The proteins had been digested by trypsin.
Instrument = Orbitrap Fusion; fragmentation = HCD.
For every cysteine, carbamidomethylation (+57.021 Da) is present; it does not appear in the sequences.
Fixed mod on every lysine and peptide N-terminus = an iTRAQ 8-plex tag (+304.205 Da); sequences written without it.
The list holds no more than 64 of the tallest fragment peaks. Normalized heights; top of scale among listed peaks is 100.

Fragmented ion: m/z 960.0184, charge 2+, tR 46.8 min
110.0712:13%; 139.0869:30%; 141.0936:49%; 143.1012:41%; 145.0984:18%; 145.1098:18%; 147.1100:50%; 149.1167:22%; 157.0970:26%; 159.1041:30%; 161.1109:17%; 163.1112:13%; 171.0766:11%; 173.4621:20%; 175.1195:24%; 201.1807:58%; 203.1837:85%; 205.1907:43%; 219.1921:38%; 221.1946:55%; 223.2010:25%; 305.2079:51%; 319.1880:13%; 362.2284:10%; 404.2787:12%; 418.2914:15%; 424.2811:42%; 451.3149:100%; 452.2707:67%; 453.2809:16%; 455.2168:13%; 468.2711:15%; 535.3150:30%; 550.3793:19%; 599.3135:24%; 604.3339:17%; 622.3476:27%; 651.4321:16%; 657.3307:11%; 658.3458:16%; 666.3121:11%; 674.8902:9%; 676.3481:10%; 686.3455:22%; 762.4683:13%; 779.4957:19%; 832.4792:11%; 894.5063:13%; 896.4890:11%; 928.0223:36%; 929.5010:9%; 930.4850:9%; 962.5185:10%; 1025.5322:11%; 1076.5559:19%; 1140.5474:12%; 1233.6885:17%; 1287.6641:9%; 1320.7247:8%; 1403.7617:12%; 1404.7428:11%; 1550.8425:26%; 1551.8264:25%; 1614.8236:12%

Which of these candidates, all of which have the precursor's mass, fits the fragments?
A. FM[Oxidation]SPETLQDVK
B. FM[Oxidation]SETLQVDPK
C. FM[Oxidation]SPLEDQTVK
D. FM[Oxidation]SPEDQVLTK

Pick C, FM[Oxidation]SPLEDQTVK. Matching b and y ions: 6 for A, 6 for B, 12 for C and 5 for D.

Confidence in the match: firm, 99%
Identified fragments: a1 424.2811 | y1 451.3149 | b2-CH4SO 535.3150 | y2 550.3793 | b2 599.3135 | b3-CH4SO 622.3476 | y3 651.4321 | a3 658.3458 | b3 686.3455 | y4-NH3 762.4683 | y4 779.4957 | b5-CH4SO 832.4792 | y5 894.5063 | b5 896.4890 | parent-CH4SO++ 928.0223 | b6 1025.5322 | b7-CH4SO 1076.5559 | b7 1140.5474 | y8 1233.6885 | y9 1320.7247 | y10-CH4SO 1403.7617